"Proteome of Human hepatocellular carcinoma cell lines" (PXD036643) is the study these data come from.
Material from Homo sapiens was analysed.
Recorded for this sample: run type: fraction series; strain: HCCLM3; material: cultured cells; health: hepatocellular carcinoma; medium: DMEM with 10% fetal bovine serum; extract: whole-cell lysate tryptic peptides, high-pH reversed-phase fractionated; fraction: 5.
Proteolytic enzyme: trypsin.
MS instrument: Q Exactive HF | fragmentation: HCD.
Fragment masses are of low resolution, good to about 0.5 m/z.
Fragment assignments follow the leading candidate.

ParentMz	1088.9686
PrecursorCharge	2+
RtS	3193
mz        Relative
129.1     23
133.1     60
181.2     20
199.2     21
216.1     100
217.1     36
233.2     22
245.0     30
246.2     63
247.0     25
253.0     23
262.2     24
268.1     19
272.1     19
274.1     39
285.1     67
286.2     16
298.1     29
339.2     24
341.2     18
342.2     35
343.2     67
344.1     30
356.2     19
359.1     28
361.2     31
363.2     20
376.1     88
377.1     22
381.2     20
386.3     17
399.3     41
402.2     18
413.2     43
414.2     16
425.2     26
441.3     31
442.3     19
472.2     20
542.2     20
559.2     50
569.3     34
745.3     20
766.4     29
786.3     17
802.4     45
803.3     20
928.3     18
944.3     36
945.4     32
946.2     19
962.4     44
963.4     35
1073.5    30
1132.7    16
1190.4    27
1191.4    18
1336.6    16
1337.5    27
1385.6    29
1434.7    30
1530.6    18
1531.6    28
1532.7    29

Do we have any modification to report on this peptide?
Yes (carbamidomethylation on C3, carbamidomethylation on C12 and carbamidomethylation on C15).

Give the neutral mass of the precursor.
2175.923 Da, where the mass equals 2 times (m/z − 1.00728).

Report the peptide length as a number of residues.
It has 18 residues.

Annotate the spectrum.
- 262.2: y2 +DK
- 399.3: y3 +H
- 559.2: y4 +C[Carbamidomethyl]
- 745.3: y5 +W
- 802.4: y6 +G
- 962.4: y7 +C[Carbamidomethyl]
- 1336.6: y10 +FVQ
- 1530.6: y12 +PP
- 216.1: b2 +SQ
- 376.1: b3 +C[Carbamidomethyl]
- 129.1: y1-H2O
- 245.0: y2-NH3
- 381.2: y3-H2O
- 542.2: y4-NH3
- 944.3: y7-H2O
- 1073.5: y8-NH3
- 199.2: b2-NH3
- 359.1: b3-NH3
- 472.2: b4-NH3
- 377.1: b3 isotope
- 803.3: y6 isotope

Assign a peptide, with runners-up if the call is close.
SQC[Carbamidomethyl]LSAPPFVQC[Carbamidomethyl]GWC[Carbamidomethyl]HDK, probability 0.99

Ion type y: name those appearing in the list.
y2, y3, y4, y5, y6, y7, y10 and y12.

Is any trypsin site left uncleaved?
Zero missed sites.